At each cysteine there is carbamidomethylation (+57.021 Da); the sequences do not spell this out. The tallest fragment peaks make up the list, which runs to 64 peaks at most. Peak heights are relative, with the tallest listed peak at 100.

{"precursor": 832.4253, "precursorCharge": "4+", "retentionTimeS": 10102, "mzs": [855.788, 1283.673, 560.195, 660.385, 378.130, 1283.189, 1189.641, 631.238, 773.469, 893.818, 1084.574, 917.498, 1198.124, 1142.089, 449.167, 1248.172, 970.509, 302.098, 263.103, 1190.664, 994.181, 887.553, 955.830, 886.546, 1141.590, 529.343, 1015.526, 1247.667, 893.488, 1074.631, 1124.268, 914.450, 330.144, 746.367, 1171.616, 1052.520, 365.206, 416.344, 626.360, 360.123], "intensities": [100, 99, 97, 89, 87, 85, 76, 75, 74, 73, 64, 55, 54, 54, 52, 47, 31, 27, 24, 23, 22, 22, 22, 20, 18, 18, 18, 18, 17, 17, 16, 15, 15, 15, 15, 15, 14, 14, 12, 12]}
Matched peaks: 263.103 int(FD), 302.098 int(DDA), 330.144 b3-H2O, 378.130 int(FDD), 449.167 int(AFDD), 529.343 y4, 560.195 b5-H2O, 631.238 b6-H2O, 660.385 y5, 773.469 y6, 855.788 y22(3+), 886.546 y7, 887.553 y7 M+1, 893.488 y23(3+), 970.509 y16(2+), 1074.631 y9, 1141.590 y19(2+), 1189.641 y10, 1198.124 y20(2+), 1247.667 y21(2+), 1248.172 y21(2+) M+1, 1283.189 y22(2+)
Sequences that fit:
- EAFDDAIAVLDNLKDESYKDSTLIMQLLR (0.90)
Share of listed intensity explained: 66%; Protein: 14-3-3 domain-containing protein (NEMVEDRAFT_v1g165473, A7S252); Measured neutral mass: 3325.672 Da; Stretches of unproven order: E1-A6, D11-L13, K14-K19, S21-T22, Q26-R29

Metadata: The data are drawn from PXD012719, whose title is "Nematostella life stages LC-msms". Organism of origin: Nematostella vectensis. Protease: trypsin. How were the spectra acquired? On Q Exactive, using HCD.